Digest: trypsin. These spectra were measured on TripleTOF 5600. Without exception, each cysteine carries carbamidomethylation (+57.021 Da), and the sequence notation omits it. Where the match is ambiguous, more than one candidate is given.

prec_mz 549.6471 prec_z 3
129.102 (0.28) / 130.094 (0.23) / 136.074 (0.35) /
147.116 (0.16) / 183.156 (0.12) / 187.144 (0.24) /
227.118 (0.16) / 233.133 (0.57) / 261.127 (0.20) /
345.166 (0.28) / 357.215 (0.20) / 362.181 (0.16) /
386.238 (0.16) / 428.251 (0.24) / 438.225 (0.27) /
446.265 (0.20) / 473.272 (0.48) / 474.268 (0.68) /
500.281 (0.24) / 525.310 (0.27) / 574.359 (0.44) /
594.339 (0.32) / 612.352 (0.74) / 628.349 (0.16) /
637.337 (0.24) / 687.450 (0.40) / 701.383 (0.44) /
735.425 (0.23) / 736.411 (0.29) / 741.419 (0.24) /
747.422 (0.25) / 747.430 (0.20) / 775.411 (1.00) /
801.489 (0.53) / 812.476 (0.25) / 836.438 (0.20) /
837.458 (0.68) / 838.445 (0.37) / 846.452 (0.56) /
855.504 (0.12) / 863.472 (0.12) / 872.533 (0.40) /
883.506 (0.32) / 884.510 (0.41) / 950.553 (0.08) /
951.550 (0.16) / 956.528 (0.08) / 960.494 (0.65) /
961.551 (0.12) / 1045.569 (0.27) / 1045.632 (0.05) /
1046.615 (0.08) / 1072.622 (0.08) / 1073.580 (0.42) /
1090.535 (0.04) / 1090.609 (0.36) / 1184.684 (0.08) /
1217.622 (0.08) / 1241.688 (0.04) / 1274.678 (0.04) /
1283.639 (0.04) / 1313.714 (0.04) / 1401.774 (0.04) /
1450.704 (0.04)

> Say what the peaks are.
775.411 = b7+, 612.352 = b6+, 960.494 = b9+, 846.452 = b8+, 801.489 = y7+, 701.383 = b13++, 574.359 = y5+, 1073.580 = b10+, 687.450 = y6+, 872.533 = y8+, 136.074 = immonium Y, 594.339 = b6-H2O+, 129.102 = y1-H2O+, 747.422 = a7+, 428.251 = y4-H2O+, 446.265 = y4+, 147.116 = y1+, 855.504 = y8-NH3+, 1401.774 = b13+

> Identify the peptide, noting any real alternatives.
* LSRPASYANIKEAVK [0.99]

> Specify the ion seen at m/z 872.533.
m/z 872.533 is labelled y8+, which refers to the last 8 residues (ANIKEAVK), charge 1+.

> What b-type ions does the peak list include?
b6, b7, b8, b9, b10 and b13.